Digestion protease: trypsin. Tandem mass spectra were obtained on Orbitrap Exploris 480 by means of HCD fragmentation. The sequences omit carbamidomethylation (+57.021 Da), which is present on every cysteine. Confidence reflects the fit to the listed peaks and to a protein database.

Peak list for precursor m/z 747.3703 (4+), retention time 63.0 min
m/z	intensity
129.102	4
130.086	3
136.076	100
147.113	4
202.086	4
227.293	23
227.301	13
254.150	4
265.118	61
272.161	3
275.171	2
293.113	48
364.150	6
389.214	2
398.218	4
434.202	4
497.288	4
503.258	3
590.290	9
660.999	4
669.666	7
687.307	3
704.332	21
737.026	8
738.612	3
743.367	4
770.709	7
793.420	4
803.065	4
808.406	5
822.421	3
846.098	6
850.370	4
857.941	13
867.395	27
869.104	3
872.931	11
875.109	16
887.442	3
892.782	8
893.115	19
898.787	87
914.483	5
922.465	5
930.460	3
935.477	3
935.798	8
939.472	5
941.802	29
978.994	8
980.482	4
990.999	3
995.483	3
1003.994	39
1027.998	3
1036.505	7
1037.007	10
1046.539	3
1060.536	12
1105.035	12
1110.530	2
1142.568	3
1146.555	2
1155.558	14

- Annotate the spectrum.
  y1 at 147.113, y2 at 275.171, y3 at 389.214, y4 at 503.258, y5 at 590.290, y6 at 704.332, y7 at 867.395, y7(2+) at 434.202, y8 at 980.482, y15(2+) at 935.477, y16(2+) at 978.994, y17(2+) at 1036.505, y18(2+) at 1105.035, y18(3+) at 737.026, y19(2+) at 1155.558, y19(3+) at 770.709, y20(3+) at 808.406, y21(3+) at 846.098, y22(3+) at 875.109, y23(3+) at 898.787, y24(3+) at 941.802, b2 at 293.113, b3 at 364.150, b16(2+) at 939.472, b17(2+) at 1003.994, b17(3+) at 669.666, b18(2+) at 1060.536, y1-H2O at 129.102, y1-NH3 at 130.086, y6-NH3 at 687.307, y7-NH3 at 850.370, y17-NH3(2+) at 1027.998, y19-H2O(2+) at 1146.555, b16-H2O(2+) at 930.460, b17-NH3(2+) at 995.483, a2 at 265.118, internal ASI-H2O at 254.150, internal ASI at 272.161, imm Y at 136.076, y17(2+)+i at 1037.007

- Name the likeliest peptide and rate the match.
  YEASILTHDSSIRYLQEIYNSNNQK
Estimated probability: 0.99

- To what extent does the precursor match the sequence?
  m/z (calc) = 747.3690; error = +1.8 ppm.